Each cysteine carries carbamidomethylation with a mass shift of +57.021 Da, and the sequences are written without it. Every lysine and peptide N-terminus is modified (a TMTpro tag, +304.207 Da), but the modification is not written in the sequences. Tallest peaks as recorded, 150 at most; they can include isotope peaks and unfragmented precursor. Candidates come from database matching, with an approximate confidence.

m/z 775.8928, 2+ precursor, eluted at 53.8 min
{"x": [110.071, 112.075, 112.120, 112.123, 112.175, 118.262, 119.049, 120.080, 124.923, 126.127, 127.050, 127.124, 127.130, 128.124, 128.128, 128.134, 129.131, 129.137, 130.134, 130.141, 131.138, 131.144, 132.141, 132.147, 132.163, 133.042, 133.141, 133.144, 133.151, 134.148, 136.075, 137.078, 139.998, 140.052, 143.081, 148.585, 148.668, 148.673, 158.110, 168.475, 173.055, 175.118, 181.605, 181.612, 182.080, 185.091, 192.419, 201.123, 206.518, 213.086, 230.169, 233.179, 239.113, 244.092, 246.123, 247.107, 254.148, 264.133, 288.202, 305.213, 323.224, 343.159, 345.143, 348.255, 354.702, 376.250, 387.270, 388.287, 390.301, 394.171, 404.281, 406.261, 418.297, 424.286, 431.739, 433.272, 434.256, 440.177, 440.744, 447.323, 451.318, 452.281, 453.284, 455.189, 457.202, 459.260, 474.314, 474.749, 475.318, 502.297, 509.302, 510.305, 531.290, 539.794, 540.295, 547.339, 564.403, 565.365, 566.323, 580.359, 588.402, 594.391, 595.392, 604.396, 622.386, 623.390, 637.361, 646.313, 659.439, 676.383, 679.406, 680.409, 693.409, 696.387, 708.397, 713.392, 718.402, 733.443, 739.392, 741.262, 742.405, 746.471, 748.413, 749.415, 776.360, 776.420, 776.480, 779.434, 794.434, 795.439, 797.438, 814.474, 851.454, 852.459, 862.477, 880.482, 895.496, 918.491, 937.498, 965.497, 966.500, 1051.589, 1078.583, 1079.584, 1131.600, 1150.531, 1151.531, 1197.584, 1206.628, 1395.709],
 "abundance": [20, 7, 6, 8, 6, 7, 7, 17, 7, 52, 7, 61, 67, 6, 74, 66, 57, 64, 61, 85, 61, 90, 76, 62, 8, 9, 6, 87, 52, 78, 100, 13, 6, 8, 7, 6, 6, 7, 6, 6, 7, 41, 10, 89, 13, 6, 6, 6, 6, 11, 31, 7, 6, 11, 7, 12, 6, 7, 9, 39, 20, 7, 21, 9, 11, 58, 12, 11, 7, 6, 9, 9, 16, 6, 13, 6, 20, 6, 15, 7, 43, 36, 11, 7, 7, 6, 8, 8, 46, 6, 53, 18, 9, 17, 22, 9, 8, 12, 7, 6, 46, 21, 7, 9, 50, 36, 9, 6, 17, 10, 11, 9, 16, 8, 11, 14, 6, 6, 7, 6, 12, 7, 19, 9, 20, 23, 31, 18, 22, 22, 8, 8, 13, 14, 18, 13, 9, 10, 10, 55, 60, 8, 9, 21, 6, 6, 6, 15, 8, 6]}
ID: FGIGDGNLQYY
Chance of being right: 0.99
Molecular formula: C66[13C]7H104N14[15N]2O21 | Precursor mass error: -1.7 ppm | Intensity explained: 58% | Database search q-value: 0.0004 | Neutral mass: 1549.771 Da | Order taken from the database: none
Peaks accounted for: 120.080 is imm. F, 126.127 is tag reporter, 127.124 is tag reporter, 127.130 is tag reporter, 128.124 is tag reporter, 128.128 is tag reporter, 128.134 is tag reporter, 129.131 is tag reporter, 129.137 is tag reporter, 130.134 is tag reporter, 130.141 is tag reporter, 131.138 is tag reporter, 131.144 is tag reporter, 132.141 is tag reporter, 132.147 is tag reporter, 133.141 is tag reporter, 133.144 is tag reporter, 133.151 is tag reporter, 134.148 is tag reporter, 136.075 is imm. Y, 137.078 is imm. Y isotope, 182.080 is y1, 305.213 is intact tag, 343.159 is internal GIGD, 345.143 is y2, 424.286 is a1, 452.281 is b1, 453.284 is b1 isotope, 455.189 is y3-H2O, 509.302 is b2, 510.305 is b2 isotope, 594.391 is a3, 595.392 is a3 isotope, 622.386 is b3, 623.390 is b3 isotope, 679.406 is b4, 680.409 is b4 isotope, 794.434 is b5, 795.439 is b5 isotope, 851.454 is b6, 852.459 is b6 isotope, 937.498 is a7, 965.497 is b7, 966.500 is b7 isotope, 1078.583 is b8, 1206.628 is b9

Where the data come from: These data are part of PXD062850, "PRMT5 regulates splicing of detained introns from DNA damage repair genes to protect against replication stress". Species sampled: Homo sapiens. Urea lysis, reduction and alkylation, chloroform-methanol precipitation, LysC/trypsin digestion, TMT labelling, basic pH reversed-phase fractionation (96 concatenated to 24, 12 analysed), LC-MS/MS on Orbitrap Eclipse. Conditions of this sample: material: Merkel cell carcinoma cells. The protease here was trypsin. The spectra come from Orbitrap Eclipse, and fragmentation was by HCD.